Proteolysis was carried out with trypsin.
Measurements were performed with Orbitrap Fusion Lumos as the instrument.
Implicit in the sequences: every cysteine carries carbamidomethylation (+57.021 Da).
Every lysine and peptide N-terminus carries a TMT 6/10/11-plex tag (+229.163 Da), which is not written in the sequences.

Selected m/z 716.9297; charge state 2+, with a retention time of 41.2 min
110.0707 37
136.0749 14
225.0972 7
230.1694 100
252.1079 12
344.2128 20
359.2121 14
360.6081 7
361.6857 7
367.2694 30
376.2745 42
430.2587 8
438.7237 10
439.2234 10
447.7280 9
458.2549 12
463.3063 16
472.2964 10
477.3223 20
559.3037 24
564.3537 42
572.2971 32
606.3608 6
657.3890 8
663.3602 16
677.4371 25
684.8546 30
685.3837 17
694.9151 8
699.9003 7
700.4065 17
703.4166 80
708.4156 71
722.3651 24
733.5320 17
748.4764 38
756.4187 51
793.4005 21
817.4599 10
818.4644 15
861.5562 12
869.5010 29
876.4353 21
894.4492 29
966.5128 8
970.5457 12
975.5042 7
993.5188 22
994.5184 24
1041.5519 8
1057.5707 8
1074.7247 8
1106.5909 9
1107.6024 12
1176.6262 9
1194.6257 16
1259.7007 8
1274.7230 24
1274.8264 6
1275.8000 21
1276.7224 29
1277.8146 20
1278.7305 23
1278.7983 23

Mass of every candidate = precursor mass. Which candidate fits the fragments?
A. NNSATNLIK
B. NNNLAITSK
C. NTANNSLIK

Option B: NNNLAITSK. Ion types: b and y; matched: 4 for A, 14 for B and 3 for C.

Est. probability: 0.99
Ions assigned: 376.27 = y1, 463.31 = y2, 564.35 = y3, 677.44 = y4, 748.48 = y5, 861.56 = y6, 344.21 = b1, 458.25 = b2, 572.30 = b3, 685.38 = b4, 756.42 = b5, 869.50 = b6, 970.55 = b7, 1057.57 = b8, 430.26 = a2, 657.39 = a4, 708.42 = parent-NH3 2+, 230.17 = whole tag